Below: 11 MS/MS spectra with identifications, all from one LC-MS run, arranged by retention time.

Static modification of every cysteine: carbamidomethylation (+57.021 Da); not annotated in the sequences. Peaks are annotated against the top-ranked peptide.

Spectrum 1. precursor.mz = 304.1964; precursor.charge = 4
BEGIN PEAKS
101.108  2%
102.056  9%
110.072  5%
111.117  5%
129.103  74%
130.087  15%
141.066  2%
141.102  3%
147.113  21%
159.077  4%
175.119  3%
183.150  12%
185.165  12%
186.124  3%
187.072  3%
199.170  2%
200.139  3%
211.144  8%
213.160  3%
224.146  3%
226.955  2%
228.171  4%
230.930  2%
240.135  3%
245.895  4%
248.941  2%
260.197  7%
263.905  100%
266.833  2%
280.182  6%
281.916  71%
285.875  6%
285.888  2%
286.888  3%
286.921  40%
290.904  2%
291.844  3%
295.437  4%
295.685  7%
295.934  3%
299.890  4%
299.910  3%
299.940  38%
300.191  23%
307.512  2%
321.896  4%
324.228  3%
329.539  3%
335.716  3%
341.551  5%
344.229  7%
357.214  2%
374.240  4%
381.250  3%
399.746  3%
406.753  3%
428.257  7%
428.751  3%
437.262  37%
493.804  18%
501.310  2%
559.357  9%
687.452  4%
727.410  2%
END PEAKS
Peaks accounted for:
  147.113 y_1 +K
  260.197 y_2 +I
  374.240 y_3 +N
  559.357 y_5 +GK
  280.182 y_5++
  687.452 y_6 +K
  344.229 y_6++
  437.262 y_8++ +GE
  291.844 y_8+++
  493.804 y_9++ +L
  329.539 y_9+++
  228.171 b_2 +KV
  129.103 y_1-H2O
  130.087 y_1-NH3
  357.214 y_3-NH3
  335.716 y_6-NH3++
  399.746 y_7-H2O++
  428.257 y_8-H2O++
  428.751 y_8-NH3++
  211.144 b_2-NH3
  324.228 b_3-NH3
  381.250 b_4-NH3
  101.108 a_1
  299.940 precursor-NH3++++
  102.056 immonium E
  300.191 precursor-NH3++++ isotope
Sequence: KVLGEKGKNIK
Estimated confidence: confident
Monoisotopic mass: 1212.7554 Da; Source protein: Pyruvate kinase PKM (PKM, P14618); Protein's organism: Homo sapiens

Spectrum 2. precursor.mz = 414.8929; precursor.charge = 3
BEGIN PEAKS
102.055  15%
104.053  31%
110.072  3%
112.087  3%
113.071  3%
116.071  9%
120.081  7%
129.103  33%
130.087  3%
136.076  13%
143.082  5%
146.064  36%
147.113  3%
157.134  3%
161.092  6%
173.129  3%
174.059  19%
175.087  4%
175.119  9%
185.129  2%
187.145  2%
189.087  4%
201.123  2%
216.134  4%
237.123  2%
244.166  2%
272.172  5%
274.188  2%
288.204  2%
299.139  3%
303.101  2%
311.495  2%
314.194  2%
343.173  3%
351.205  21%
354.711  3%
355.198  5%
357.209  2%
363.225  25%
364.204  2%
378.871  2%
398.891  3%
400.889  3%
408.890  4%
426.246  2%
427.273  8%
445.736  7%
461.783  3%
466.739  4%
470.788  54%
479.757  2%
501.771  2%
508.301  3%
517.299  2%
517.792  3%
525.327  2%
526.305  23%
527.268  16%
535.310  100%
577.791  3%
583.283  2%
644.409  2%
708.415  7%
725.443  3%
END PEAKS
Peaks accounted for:
  175.119 y_1 +R
  272.172 y_2 +P
  725.443 y_6
  363.225 y_6++
  427.273 y_7++ +K
  470.788 y_8++ +S
  314.194 y_8+++
  535.310 y_9++ +E
  357.209 y_9+++
  174.059 b_1 +(ac)-M
  303.101 b_2 +E
  708.415 y_6-NH3
  354.711 y_6-NH3++
  461.783 y_8-H2O++
  526.305 y_9-H2O++
  299.139 b_5-H2O++
  146.064 a_1
  408.890 precursor-H2O+++
  216.134 internal-SK
  102.055 immonium E
  104.053 immonium M
  112.087 immonium R-NH3
Sequence: (ac)-MESKPSRIPR
Estimated confidence: confident
Monoisotopic mass: 1241.6550 Da; Source protein: E3 ubiquitin-protein ligase MARCHF7 (MARCHF7, Q9H992); Protein's organism: Homo sapiens

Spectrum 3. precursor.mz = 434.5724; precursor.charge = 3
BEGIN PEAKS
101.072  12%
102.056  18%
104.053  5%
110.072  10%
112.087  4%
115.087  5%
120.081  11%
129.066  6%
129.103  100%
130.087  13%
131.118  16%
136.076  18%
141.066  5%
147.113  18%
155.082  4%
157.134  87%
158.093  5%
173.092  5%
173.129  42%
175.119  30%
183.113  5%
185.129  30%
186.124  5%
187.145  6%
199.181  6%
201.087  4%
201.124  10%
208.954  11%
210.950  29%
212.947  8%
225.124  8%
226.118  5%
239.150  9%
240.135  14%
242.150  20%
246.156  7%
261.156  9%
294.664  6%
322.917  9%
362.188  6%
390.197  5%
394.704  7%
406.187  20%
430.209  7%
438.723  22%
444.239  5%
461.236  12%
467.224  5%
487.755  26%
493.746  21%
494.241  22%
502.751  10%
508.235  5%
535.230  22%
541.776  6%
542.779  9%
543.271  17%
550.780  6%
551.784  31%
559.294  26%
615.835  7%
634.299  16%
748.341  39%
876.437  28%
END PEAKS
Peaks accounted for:
  175.119 y_1 +R
  246.156 y_2 +A
  406.187 y_3 +C
  535.230 y_4 +E
  634.299 y_5 +V
  748.341 y_6 +N
  876.437 y_7 +K
  438.723 y_7++
  502.751 y_8++ +Q
  559.294 y_9++ +L
  615.835 y_10++ +L
  185.129 b_2 +AL
  158.093 y_1-NH3
  430.209 y_7-NH3++
  493.746 y_8-H2O++
  494.241 y_8-NH3++
  550.780 y_9-NH3++
  157.134 a_2
  242.150 internal-LQ
  101.072 immonium Q
  102.056 immonium E
  112.087 immonium R-NH3
Sequence: ALLQKNVECAR
Estimated confidence: confident
Monoisotopic mass: 1300.6922 Da; Source protein: Charged multivesicular body protein 1a (CHMP1A, Q9HD42); Protein's organism: Homo sapiens

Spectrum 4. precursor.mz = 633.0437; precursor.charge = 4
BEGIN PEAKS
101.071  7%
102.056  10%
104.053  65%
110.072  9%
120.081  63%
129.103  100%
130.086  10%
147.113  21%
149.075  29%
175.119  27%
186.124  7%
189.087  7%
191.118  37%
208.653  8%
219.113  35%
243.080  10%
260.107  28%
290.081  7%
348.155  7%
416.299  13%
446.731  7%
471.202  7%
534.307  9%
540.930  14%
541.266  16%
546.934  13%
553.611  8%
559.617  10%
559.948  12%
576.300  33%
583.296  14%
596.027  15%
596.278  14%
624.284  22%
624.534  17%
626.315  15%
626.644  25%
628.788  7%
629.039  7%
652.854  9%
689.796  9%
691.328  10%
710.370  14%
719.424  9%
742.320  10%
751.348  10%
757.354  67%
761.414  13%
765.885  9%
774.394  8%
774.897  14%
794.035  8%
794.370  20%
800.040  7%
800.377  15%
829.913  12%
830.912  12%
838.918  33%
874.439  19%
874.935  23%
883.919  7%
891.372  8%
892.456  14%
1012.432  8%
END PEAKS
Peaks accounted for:
  175.119 y_1 +R
  416.299 y_3 +IK
  208.653 y_3++
  761.414 y_6 +ETD
  892.456 y_7 +M
  446.731 y_7++
  576.300 y_9++ +MK
  691.328 y_11++ +DD
  546.934 y_13+++ +EK
  757.354 y_18+++
  800.040 y_19+++ +Q
  260.107 b_2 +MQ
  891.372 b_7
  874.439 y_7-H2O
  243.080 b_2-NH3
  628.788 precursor-NH3++++
  101.071 immonium Q
  102.056 immonium E
  104.053 immonium M
  629.039 precursor-NH3++++ isotope
  800.377 y_19+++ isotope
Sequence: MQCEVKDEKDDMKMETDIKR
Estimated confidence: probable
Monoisotopic mass: 2528.1379 Da; Source protein: Protein LLP homolog (LLPH, Q9BRT6); Protein's organism: Homo sapiens

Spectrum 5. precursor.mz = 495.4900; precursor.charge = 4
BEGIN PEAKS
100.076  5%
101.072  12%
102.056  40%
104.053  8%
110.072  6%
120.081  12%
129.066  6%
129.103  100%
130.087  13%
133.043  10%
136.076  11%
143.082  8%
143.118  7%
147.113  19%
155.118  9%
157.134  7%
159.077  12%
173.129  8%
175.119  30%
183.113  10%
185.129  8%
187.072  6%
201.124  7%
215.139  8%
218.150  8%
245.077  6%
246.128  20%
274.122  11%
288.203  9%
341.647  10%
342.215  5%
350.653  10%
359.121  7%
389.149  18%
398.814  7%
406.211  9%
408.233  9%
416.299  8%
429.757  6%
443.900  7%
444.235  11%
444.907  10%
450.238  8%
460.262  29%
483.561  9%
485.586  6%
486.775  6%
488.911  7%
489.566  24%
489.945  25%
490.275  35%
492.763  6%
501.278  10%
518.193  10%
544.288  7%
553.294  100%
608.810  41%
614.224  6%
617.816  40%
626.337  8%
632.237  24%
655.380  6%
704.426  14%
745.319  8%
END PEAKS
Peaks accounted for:
  175.119 y_1 +R
  288.203 y_2 +L
  416.299 y_3 +K
  704.426 y_5 +CK
  460.262 y_7++ +SQ
  553.294 y_9++ +DA
  617.816 y_10++ +E
  274.122 b_2 +CL
  389.149 b_3 +D
  518.193 b_4 +E
  632.237 b_5 +N
  745.319 b_6 +L
  408.233 y_6-NH3++
  486.775 y_8-H2O++
  544.288 y_9-H2O++
  608.810 y_10-H2O++
  614.224 b_5-H2O
  133.043 a_1
  246.128 a_2
  159.077 internal-AS
  187.072 internal-DA
  245.077 internal-DE
  359.121 internal-DEN
  101.072 immonium Q
  102.056 immonium E
Sequence: CLDENLEDASQCKKLR
Estimated confidence: confident
Monoisotopic mass: 1977.9248 Da; Source protein: Cytochrome c oxidase assembly factor 6 homolog (COA6, Q5JTJ3); Protein's organism: Homo sapiens

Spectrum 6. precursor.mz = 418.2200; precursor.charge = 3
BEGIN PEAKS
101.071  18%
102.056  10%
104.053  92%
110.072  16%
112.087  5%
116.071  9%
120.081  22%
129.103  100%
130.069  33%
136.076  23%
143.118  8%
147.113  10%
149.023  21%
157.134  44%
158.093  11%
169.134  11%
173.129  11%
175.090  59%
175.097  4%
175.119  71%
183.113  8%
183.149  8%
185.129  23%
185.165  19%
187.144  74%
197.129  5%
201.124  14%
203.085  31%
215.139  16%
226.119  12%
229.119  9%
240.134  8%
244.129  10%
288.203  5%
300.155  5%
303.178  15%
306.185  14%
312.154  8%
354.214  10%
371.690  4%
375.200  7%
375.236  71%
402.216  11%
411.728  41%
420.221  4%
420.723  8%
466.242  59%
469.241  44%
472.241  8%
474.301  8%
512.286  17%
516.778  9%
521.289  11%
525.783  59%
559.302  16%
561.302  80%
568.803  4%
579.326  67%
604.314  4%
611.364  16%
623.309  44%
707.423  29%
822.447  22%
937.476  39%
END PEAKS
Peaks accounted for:
  175.119 y_1 +R
  303.178 y_2 +Q
  466.242 y_3 +Y
  579.326 y_4 +L
  707.423 y_5 +K
  354.214 y_5++
  822.447 y_6 +D
  411.728 y_6++
  937.476 y_7 +D
  469.241 y_7++
  525.783 y_8++ +L
  561.302 y_9++ +A
  203.085 b_2 +MA
  158.093 y_1-NH3
  516.778 y_8-H2O++
  175.090 a_2
  157.134 internal-AL-CO
  185.129 internal-AL
  201.124 internal-LD-CO
  229.119 internal-LD
  244.129 internal-DK
  300.155 internal-ALD
  472.241 internal-LDDK
  101.071 immonium Q
  104.053 immonium M
  112.087 immonium R-NH3
  136.076 immonium Y
Sequence: MALDDKLYQR
Estimated confidence: probable
Monoisotopic mass: 1251.6282 Da; Source protein: RAD51-associated protein 1 (RAD51AP1, Q96B01); Protein's organism: Homo sapiens

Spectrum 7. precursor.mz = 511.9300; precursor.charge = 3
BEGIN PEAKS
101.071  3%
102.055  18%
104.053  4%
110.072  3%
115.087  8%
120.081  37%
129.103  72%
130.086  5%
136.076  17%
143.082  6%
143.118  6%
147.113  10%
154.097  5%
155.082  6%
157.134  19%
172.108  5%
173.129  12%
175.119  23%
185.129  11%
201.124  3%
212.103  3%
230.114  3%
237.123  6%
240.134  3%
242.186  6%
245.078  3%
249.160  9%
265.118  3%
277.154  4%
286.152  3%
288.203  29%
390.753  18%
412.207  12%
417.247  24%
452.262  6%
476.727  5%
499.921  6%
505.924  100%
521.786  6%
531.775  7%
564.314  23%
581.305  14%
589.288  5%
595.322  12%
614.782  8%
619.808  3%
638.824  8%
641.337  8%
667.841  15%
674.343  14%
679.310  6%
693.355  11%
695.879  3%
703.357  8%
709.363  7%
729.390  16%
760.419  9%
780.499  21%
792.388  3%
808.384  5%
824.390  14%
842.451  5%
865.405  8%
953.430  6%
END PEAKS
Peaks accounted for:
  175.119 y_1 +R
  288.203 y_2 +L
  417.247 y_3 +E
  564.314 y_4 +F
  693.355 y_5 +E
  808.384 y_6 +D
  865.405 y_7 +G
  667.841 y_11++
  703.357 y_12++ +A
  452.262 b_4-NH3
  581.305 b_5-NH3
  709.363 b_7-NH3
  824.390 b_8-NH3
  412.207 b_8-H2O++
  953.430 b_9-NH3
  476.727 b_9-H2O++
  614.782 b_11-H2O++
  101.071 a_1
  172.108 a_2
  505.924 precursor-H2O+++
  157.134 internal-AL-CO
  185.129 internal-AL
  245.078 internal-DE
  286.152 internal-RE
  102.055 immonium E
  120.081 immonium F
Sequence: QALREAGDEFELR
Estimated confidence: probable
Monoisotopic mass: 1532.7583 Da; Source protein: Bcl-2-like protein 1 (BCL2L1, Q07817); Protein's organism: Homo sapiens

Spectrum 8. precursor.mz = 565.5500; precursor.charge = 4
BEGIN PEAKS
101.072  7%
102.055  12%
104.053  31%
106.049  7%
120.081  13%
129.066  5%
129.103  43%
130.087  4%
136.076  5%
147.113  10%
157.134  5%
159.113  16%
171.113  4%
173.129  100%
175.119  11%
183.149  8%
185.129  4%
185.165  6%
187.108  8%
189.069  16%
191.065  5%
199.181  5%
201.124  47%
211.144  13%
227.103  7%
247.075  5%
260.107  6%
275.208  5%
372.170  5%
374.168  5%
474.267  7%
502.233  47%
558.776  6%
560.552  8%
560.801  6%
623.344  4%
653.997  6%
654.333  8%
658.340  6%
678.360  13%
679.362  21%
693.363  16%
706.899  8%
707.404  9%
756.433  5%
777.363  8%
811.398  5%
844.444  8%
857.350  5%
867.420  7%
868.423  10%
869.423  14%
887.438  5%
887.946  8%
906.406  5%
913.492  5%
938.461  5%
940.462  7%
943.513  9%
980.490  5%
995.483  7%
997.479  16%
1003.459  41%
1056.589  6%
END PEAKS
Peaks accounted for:
  147.113 y_1 +K
  275.208 y_2 +K
  777.363 y_6
  906.406 y_7 +E
  1003.459 y_8 +P
  502.233 y_8++
  558.776 y_9++ +L
  887.438 y_15++
  980.490 y_17++ +SV
  653.997 y_17+++
  201.124 b_2 +SL
  129.103 y_1-H2O
  130.087 y_1-NH3
  173.129 a_2
  102.055 immonium E
  654.333 y_17+++ isotope
  887.946 y_15++ isotope
Sequence: SLVSVTKEGLELPEDEEEKK
Estimated confidence: probable
Monoisotopic mass: 2258.1529 Da

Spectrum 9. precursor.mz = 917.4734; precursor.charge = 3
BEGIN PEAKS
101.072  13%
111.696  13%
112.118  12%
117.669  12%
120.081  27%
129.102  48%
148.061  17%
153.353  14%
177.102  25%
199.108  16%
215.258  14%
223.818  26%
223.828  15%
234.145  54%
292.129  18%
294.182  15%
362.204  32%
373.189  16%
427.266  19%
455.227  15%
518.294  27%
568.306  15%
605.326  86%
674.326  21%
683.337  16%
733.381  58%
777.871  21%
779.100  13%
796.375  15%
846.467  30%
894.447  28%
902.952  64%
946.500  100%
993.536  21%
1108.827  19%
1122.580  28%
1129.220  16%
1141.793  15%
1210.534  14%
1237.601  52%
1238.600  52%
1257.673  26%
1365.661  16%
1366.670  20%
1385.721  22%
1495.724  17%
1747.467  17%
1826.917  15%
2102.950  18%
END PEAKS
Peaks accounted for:
  234.145 y_2 +SK
  362.204 y_3 +Q
  518.294 y_5 +GV
  605.326 y_6 +S
  733.381 y_7 +Q
  846.467 y_8 +L
  993.536 y_9 +F
  1122.580 y_10 +E
  1237.601 y_11 +D
  1365.661 y_12 +Q
  683.337 y_12++
  902.952 y_16++
  292.129 b_3 +GFS
  946.500 b_9
  1257.673 b_12 +PTL
  129.102 y_1-H2O
  674.326 y_12-H2O++
  894.447 y_16-NH3++
  373.189 b_4-H2O
  177.102 a_2
  199.108 internal-PT
  427.266 internal-KQGL
  568.306 internal-PTLQQ
  101.072 immonium Q
  120.081 immonium F
  1238.600 y_11 isotope
  1366.670 y_12 isotope
Sequence: GFSVEKQGLPTLQQDEFLQSGVQSK
Estimated confidence: confident
Monoisotopic mass: 2749.3923 Da; Source protein: Aftiphilin (AFTPH, Q6ULP2); Protein's organism: Homo sapiens

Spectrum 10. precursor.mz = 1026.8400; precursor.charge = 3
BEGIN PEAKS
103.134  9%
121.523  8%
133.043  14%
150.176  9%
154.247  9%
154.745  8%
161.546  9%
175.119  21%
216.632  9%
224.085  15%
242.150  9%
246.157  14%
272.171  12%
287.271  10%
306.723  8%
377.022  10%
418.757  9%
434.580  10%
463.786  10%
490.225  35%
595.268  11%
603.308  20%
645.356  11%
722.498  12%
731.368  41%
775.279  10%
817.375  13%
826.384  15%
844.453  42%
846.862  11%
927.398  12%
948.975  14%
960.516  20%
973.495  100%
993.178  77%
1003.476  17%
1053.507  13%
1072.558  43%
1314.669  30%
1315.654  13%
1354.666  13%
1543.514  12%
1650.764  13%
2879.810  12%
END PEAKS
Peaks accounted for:
  175.119 y_1 +R
  246.157 y_2 +A
  490.225 y_4 +DE
  603.308 y_5 +L
  731.368 y_6 +Q
  844.453 y_7 +L
  973.495 y_8 +E
  1072.558 y_9 +V
  1314.669 y_11 +NQ
  242.150 b_2 +IQ
  1650.764 b_14
  1003.476 b_17++ +INQ
  817.375 b_14-NH3++
Sequence: IQEELEHLNQASEEINQVELQLDEAR as its M+1 isotope
Estimated confidence: probable
Monoisotopic mass: 3076.4949 Da; Source protein: SH3 domain-binding protein 5-like (SH3BP5L, Q7L8J4); Protein's organism: Homo sapiens

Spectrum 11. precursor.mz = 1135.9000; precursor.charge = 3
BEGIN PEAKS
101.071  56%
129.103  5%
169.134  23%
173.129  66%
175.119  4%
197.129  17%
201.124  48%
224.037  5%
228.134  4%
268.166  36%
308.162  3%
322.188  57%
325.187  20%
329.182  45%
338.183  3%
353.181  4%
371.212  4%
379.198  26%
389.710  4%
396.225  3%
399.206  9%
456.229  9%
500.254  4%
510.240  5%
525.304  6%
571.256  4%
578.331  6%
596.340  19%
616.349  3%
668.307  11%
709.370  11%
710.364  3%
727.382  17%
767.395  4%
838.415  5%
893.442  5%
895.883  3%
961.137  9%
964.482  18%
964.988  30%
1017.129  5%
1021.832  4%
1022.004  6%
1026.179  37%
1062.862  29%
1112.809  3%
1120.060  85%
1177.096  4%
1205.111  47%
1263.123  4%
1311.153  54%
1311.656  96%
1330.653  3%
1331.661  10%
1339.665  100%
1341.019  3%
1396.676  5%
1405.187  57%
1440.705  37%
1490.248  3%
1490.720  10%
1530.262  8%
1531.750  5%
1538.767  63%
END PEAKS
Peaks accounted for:
  175.119 y_1 +R
  322.188 y_2 +F
  964.482 y_17++
  1022.004 y_18++ +D
  1120.060 y_20++ +PV
  1205.111 y_22++ +GL
  1311.153 y_24++ +PD
  1339.665 y_25++ +G
  1405.187 y_26++ +M
  1440.705 y_27++ +A
  1490.248 y_28++ +V
  1538.767 y_29++ +P
  1026.179 y_29+++
  201.124 b_2 +TV
  329.182 b_3 +Q
  525.304 b_5 +PV
  596.340 b_6 +A
  727.382 b_7 +M
  1330.653 y_25-H2O++
  1396.676 y_26-NH3++
  1530.262 y_29-NH3++
  578.331 b_6-H2O
  709.370 b_7-H2O
  1531.750 b_16-NH3
  173.129 a_2
  169.134 internal-PV-CO
  197.129 internal-PV
  228.134 internal-VQ
  268.166 internal-PVA
  325.187 internal-VQP
  396.225 internal-QPVA
  399.206 internal-PVAM
  456.229 internal-PVAMG
  101.071 immonium Q
  964.988 y_17++ isotope
  1311.656 y_24++ isotope
Sequence: TVQPVAMGPDGLPVDASSVSNNYIQTLGRDFR as its M+1 isotope
Estimated confidence: probable
Monoisotopic mass: 3403.6831 Da; Source protein: Catenin delta-1 (CTNND1, O60716); Protein's organism: Homo sapiens

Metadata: organism=Homo sapiens. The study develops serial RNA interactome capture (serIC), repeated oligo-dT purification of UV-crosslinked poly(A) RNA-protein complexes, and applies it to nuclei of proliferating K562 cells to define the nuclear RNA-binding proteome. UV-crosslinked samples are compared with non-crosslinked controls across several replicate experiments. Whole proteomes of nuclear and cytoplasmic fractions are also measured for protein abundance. Conditions of this sample: strain: K562; material: cytoplasmic fraction; extract: total protein; method: nanoLC-MS/MS Q Exactive Plus, data-dependent. Enzymatic digestion was performed using trypsin. Fragmentation type: HCD.